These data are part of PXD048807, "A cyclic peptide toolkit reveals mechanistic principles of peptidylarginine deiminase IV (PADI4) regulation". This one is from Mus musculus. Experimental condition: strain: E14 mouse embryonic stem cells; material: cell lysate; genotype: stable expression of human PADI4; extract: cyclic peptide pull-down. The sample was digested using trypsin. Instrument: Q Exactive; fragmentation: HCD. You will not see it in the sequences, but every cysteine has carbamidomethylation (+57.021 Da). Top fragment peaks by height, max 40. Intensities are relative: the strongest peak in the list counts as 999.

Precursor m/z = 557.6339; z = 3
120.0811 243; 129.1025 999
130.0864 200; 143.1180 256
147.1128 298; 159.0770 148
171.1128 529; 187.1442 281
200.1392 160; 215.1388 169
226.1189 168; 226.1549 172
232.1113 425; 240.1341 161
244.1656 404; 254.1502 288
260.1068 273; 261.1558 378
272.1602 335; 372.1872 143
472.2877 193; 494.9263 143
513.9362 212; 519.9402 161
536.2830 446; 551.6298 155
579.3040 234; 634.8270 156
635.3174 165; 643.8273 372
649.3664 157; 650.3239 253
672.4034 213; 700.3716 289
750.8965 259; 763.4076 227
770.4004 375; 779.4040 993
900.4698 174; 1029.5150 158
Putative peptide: IGTLEKEHNIFQNK
P(correct): 99%
Calculated monoisotopic mass: 1669.8788 Da
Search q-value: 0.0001
Protein match: Kinectin (Ktn1, Q61595)
Residues: 383-396
Stretches of unproven order: F11-Q12
Annotated peaks:
- 147.1128: y1 +K
- 261.1558: y2 +N
- 536.2830: y4 +FQ
- 649.3664: y5 +I
- 763.4076: y6 +N
- 900.4698: y7 +H
- 1029.5150: y8 +E
- 579.3040: y9^2 +K
- 643.8273: y10^2 +E
- 700.3716: y11^2 +L
- 750.8965: y12^2 +T
- 779.4040: y13^2 +G
- 519.9402: y13^3
- 171.1128: b2 +IG
- 272.1602: b3 +T
- 129.1025: y1-18
- 130.0864: y1-17
- 372.1872: y3-17
- 634.8270: y10-18^2
- 635.3174: y10-17^2
- 770.4004: y13-18^2
- 254.1502: b3-18
- 143.1180: a2
- 244.1656: a3
- 551.6298: p-18^3
- 159.0770: int GT
- 187.1442: int TL-28
- 215.1388: int TL
- 120.0811: imm. F